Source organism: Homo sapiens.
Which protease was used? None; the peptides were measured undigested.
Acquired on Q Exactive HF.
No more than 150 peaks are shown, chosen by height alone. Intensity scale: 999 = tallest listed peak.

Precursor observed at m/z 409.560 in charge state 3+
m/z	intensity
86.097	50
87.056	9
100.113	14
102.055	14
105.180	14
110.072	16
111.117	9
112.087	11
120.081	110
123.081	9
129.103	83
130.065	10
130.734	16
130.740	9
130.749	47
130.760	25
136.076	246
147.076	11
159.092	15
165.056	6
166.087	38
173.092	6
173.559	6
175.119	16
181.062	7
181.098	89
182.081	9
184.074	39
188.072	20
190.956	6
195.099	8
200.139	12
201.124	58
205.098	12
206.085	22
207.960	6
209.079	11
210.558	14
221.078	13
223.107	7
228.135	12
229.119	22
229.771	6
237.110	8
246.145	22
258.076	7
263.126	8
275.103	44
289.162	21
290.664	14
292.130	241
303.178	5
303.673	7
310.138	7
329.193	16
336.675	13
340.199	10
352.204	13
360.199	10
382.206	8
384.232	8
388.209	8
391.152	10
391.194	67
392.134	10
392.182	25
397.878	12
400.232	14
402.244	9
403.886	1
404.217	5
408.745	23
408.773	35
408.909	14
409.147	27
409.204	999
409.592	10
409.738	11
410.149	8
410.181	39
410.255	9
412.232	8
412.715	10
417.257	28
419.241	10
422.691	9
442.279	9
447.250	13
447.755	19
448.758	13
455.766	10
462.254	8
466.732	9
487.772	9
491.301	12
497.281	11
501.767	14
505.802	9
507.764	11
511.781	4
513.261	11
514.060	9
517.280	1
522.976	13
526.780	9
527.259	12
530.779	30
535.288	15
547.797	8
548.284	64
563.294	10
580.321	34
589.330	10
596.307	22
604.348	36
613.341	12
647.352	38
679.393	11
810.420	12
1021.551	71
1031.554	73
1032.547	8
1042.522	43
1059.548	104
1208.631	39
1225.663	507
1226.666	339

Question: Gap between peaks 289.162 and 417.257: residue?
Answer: Observed 128.095, residue mass 128.095, matched to lysine (K).

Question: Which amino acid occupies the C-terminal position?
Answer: Arginine, written R.

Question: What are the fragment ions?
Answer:
ion	m/z
y1	175.119
y2	289.162
y3	417.257
y4	580.321
y4^2+	290.664
y5	679.393
y5^2+	340.199
b3	419.241
b4	548.284
b5	647.352
b6	810.420
b8^2+	526.780
y3-17	400.232
y4-17	563.294
parent-17^3+	403.886
parent	1226.666
N immonium	87.056
E immonium	102.055
R-17 immonium	112.087
Y immonium	136.076

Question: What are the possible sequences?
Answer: YRVEVYKNR
Match confidence: 99%
Next best: none